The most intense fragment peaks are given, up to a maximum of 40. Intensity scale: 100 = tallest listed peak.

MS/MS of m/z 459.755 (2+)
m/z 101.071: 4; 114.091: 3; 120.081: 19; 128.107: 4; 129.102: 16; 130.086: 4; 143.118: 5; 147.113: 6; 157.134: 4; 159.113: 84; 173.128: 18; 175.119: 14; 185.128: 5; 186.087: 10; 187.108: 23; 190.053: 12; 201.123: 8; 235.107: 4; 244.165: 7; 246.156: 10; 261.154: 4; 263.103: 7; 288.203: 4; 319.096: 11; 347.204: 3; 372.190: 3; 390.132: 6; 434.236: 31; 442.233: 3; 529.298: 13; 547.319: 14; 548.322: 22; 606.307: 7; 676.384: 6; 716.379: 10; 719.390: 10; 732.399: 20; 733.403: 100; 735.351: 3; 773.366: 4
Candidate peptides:
1. SVGQISTAR (almost certain)
PTMs: none; Theoretical neutral mass: 917.4930 Da; Matched intensity: 38%; Cleavages seen: 6 of 8; Neutral mass: 917.495 Da; Residues whose order the peaks leave open: S1-V2, G3-Q4
Annotation:
* 175.119 = y1 +R
* 246.156 = y2 +A
* 347.204 = y3 +T
* 434.236 = y4 +S
* 547.319 = y5 +I
* 732.399 = y7 +GQ
* 187.108 = b2 +SV
* 372.190 = b4 +GQ
* 159.113 = a2
* 101.071 = Imm-Q

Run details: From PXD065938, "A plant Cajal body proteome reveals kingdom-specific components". The sample material stems from Nicotiana benthamiana. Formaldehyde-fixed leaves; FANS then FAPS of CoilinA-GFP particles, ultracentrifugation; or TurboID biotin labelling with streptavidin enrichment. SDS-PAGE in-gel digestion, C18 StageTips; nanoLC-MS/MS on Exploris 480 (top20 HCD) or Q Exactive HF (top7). Conditions of this sample: material: leaf nuclear fractions and isolated Cajal bodies; extract: fluorescence-activated sorted nuclei and particles, crosslink reversed; method: label-free, Orbitrap Exploris 480, top20 HCD; pooled peak list. Protein cleavage by trypsin. Processing: isotope clusters collapsed and converted to charge 1; other peaks left as measured.